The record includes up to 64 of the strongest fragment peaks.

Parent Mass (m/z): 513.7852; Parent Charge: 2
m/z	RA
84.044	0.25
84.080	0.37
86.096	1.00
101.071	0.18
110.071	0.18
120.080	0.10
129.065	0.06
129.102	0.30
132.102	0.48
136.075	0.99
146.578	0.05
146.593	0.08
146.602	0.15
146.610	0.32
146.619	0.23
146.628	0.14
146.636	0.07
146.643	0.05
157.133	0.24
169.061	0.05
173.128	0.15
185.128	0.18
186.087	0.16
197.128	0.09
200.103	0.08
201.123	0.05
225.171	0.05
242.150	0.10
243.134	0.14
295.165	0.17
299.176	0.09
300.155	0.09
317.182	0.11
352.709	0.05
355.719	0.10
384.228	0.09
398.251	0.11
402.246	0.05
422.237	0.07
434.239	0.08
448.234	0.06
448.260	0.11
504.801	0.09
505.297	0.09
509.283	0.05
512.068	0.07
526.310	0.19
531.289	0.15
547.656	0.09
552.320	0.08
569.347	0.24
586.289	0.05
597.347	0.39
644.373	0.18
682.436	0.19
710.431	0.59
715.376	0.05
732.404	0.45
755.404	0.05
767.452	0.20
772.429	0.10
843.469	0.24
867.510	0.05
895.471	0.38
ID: KLAQQYYL [very strong]
Chemical formula: C49H75N11O13
Calculated mass: 1025.5546 Da
Error: +1.2 ppm
Bonds covered: 4 of 7
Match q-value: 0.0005
Protein's organism: Homo sapiens
Identified fragments: y(1) (132.102), y(2) (295.165), y(4) (586.289), b(5) (569.347), b(6) (732.404), b(7) (895.471), b(7)^2+ (448.234), b(5)-NH3 (552.320), b(6)-NH3 (715.376), immonium Q-NH3 (84.044), immonium K-NH3 (84.080), immonium L/I (86.096), immonium Q (101.071), immonium Y (136.075)

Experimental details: This one is from Homo sapiens. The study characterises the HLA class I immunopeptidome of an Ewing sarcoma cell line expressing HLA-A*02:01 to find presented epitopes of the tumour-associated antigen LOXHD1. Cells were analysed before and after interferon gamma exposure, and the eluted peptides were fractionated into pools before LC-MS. Conditions of this sample: run type: fraction series; strain: SK-N-MC expressing HLA-A*02:01; material: cells; health: Ewing sarcoma; treatment: interferon gamma; dose: 100 IU/mL; time: 24 h; extract: HLA class I peptides (bb7.2 immunoprecipitation); fraction: 9. Enzyme: none (no digestion step). Tandem mass spectra were obtained on Orbitrap Fusion by means of HCD fragmentation.